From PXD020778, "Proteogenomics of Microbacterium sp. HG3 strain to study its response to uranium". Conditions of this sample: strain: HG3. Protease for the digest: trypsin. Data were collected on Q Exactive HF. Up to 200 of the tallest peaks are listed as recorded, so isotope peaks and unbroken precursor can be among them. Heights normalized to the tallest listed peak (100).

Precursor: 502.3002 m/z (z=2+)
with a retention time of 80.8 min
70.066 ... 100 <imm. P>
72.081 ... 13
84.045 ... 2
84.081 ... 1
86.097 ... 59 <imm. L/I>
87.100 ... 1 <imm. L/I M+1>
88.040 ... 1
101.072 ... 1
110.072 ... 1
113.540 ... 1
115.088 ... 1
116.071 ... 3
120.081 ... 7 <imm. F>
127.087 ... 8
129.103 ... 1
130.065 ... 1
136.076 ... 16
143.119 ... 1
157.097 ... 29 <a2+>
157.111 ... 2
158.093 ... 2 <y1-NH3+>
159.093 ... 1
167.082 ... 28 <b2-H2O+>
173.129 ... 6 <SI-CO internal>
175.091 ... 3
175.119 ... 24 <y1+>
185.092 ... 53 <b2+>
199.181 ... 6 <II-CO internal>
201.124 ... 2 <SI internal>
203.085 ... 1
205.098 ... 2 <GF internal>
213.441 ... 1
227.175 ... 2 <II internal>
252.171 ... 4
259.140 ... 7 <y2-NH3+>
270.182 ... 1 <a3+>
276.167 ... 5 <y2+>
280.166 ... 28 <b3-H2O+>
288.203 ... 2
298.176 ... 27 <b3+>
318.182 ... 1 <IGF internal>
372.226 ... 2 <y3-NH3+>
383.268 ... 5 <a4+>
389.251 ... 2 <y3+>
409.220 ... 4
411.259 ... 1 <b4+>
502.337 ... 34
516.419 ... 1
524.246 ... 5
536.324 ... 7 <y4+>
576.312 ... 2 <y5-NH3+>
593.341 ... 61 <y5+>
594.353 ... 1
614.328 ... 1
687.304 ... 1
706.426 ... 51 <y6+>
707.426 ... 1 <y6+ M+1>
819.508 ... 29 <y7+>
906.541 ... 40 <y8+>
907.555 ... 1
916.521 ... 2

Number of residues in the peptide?
Residues: 9.

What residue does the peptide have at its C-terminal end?
That is arginine (R).

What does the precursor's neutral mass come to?
1002.586 Da, from (m/z − 1.00728) × 2.

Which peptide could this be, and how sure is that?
{"PSIIGFLTR": "highly likely", "SPLASLFLR": "less likely"}
Another sequence also explains some of the peaks.